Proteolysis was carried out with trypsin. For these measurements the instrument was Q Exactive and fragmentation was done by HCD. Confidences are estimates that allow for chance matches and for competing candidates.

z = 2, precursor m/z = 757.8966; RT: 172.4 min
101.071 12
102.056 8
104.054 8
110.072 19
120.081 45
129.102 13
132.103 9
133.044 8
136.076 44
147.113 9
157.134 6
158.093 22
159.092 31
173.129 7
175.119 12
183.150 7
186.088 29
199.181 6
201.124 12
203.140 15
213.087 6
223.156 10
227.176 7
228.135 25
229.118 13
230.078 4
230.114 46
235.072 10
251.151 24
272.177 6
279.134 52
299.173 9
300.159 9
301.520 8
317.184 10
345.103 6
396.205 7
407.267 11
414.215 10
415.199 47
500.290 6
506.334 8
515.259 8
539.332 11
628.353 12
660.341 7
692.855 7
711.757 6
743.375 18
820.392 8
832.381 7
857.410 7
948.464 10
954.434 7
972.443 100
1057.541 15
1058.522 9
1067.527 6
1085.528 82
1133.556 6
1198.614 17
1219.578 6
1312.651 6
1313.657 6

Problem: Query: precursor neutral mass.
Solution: 1513.779 Da, obtained as 2 × (m/z − 1.00728).

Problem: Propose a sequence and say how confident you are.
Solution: HLYTLDGGDIINAL (prob. 99%)

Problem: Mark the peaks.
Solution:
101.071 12 none
102.056 8 none
104.054 8 none
110.072 19 Imm-H
120.081 45 none
129.102 13 none
132.103 9 y1
133.044 8 none
136.076 44 Imm-Y
147.113 9 none
157.134 6 none
158.093 22 int(NA-CO)
159.092 31 none
173.129 7 none
175.119 12 none
183.150 7 none
186.088 29 int(NA)
199.181 6 int(II-CO)
201.124 12 int(LD-CO)
203.140 15 y2
213.087 6 none
223.156 10 a2
227.176 7 int(II)
228.135 25 int(IN)
229.118 13 int(LD)
230.078 4 int(DGG)
230.114 46 none
235.072 10 none
251.151 24 b2
272.177 6 none
279.134 52 none
299.173 9 y3-H2O
300.159 9 y3-NH3
301.520 8 none
317.184 10 y3
345.103 6 int(DGGD)
396.205 7 b3-H2O
407.267 11 none
414.215 10 b3
415.199 47 none
500.290 6 none
506.334 8 none
515.259 8 b4
539.332 11 none
628.353 12 b5
660.341 7 none
692.855 7 none
711.757 6 none
743.375 18 b6
820.392 8 none
832.381 7 none
857.410 7 b8
948.464 10 none
954.434 7 b9-H2O
972.443 100 b9
1057.541 15 a10
1058.522 9 none
1067.527 6 b10-H2O
1085.528 82 b10
1133.556 6 none
1198.614 17 b11
1219.578 6 none
1312.651 6 b12
1313.657 6 b12 13C

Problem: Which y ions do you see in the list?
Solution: y1, y2 and y3.

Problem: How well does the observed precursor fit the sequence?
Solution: The m/z calculates to 757.8961, so the error is +0.7 ppm.